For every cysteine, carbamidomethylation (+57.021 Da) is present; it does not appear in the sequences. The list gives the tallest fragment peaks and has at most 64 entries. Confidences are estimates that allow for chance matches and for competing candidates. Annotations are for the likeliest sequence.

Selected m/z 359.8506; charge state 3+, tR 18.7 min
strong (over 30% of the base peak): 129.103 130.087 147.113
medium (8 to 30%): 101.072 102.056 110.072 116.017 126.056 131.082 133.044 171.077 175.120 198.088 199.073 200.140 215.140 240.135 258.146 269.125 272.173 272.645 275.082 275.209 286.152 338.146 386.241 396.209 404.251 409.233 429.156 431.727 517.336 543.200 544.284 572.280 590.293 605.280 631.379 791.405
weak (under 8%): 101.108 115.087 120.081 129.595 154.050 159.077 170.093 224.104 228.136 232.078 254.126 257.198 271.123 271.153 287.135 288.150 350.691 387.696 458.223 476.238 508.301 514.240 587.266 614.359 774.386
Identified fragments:
147.113  y1
275.209  y2
404.251  y3
517.336  y4
631.379  y5
791.405  y6
396.209  y6(2+)
431.727  y7(2+)
287.135  b3
129.103  y1-H2O
130.087  y1-NH3
257.198  y2-H2O
129.595  y2-NH3(2+)
386.241  y3-H2O
774.386  y6-NH3
387.696  y6-NH3(2+)
198.088  b2-H2O
199.073  b2-NH3
269.125  b3-H2O
429.156  b4-H2O
543.200  b5-H2O
101.072  a1
101.108  imm K
102.056  imm E
133.044  imm C(cam)
Leading candidate: QSACNLEKK
Chance of being right: 0.99
PTMs: only the fixed ones; Chemical formula: C43H76N14O16S; Precursor mass error: +1.4 ppm; Matched intensity: 51%; Protein match: Myosin-9 (MYH9, P35579); Location: 1434-1442; Protein's organism: Homo sapiens; Measured neutral mass: 1076.530 Da; Residues whose order the peaks leave open: Q1-S2

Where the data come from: Sample source (organism): Homo sapiens. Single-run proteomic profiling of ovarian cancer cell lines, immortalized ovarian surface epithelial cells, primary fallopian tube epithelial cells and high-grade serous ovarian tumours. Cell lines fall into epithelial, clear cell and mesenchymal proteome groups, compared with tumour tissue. Sample details: material: cell line; strain: OVCA433. The protease used was trypsin. The spectra were recorded with HCD fragmentation.